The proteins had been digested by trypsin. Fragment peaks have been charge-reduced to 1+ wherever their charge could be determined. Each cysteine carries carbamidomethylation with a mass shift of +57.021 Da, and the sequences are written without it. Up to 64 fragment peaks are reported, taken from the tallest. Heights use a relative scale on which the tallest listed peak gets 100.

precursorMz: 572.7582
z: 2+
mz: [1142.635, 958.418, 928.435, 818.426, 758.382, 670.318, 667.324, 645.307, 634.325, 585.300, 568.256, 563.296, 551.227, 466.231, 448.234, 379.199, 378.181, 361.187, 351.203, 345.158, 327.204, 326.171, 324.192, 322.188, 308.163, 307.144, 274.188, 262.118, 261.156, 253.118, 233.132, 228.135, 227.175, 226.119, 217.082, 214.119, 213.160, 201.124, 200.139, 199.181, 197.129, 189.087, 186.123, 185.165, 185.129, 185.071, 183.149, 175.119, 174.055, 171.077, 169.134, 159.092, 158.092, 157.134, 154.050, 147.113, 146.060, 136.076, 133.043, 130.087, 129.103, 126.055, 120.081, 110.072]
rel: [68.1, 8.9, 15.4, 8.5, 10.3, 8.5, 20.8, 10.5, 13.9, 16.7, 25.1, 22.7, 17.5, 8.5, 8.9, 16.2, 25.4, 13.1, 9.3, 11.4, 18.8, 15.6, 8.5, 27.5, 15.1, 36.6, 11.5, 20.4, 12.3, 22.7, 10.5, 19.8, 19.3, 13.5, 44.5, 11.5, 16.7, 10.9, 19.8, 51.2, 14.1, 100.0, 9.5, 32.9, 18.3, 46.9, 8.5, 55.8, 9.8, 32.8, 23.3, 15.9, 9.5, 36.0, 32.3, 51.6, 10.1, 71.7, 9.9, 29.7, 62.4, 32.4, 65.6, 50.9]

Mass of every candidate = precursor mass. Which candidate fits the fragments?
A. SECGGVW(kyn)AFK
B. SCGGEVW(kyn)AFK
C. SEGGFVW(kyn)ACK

Answer: C
Matches (b and y ions) = 3 for A, 1 for B and 7 for C.

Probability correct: 0.90
Fragment assignments:
m/z 189.087: a2
m/z 120.081: Imm-F
m/z 129.103: y1-H2O
m/z 147.113: y1
m/z 217.082: b2
m/z 307.144: y2
m/z 130.087: y1-NH3
m/z 378.181: y3
m/z 568.256: y4
m/z 667.324: y5
m/z 262.118: internal-GGF
m/z 551.227: y4-NH3
m/z 159.092: Imm-W
m/z 928.435: y8
m/z 361.187: internal-VW(kyn)A
m/z 133.043: Imm-C(cam)